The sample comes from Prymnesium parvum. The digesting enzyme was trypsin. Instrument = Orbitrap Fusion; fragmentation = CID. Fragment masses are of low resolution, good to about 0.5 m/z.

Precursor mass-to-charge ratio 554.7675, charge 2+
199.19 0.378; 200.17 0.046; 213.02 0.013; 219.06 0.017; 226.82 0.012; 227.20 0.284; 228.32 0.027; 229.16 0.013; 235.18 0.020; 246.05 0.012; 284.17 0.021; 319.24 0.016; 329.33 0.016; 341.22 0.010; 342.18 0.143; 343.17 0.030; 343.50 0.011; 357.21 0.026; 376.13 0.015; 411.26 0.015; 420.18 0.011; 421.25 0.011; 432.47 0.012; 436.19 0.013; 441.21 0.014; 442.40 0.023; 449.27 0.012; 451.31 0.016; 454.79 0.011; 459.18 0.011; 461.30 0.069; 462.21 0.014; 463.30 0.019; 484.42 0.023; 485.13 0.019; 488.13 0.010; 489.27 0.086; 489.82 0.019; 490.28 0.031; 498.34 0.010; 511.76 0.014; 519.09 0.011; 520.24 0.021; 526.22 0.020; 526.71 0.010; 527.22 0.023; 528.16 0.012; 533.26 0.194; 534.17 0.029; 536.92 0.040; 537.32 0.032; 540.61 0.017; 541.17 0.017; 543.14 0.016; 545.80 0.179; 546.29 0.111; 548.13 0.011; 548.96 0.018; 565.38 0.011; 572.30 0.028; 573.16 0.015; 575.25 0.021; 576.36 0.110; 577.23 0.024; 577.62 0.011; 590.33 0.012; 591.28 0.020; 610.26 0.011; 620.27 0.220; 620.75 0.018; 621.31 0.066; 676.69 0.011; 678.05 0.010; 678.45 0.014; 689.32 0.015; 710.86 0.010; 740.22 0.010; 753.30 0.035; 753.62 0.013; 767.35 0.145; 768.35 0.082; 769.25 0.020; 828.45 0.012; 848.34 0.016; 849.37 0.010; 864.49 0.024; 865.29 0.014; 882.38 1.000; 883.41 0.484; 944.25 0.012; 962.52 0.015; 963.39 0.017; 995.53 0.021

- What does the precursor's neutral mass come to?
  1107.520 Da; that is (m/z − 1.00728) times 2.

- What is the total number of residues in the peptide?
  The peptide has 9 residues.

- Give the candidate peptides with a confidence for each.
  LIDFSPC[+57.0215]EK (high, 99%)

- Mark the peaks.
  y4 (533.26), y5 (620.27), y6 (767.35), y7 (882.38), y8 (995.53), b2 (227.20), b3 (342.18), b4 (489.27), b5 (576.36), y7-H2O (864.49), a2 (199.19), a4 (461.30), p-H2O++ (545.80), y4 13C (534.17), b5 13C (577.23), y6 13C (768.35), y7-H2O 13C (865.29), y7 13C (883.41)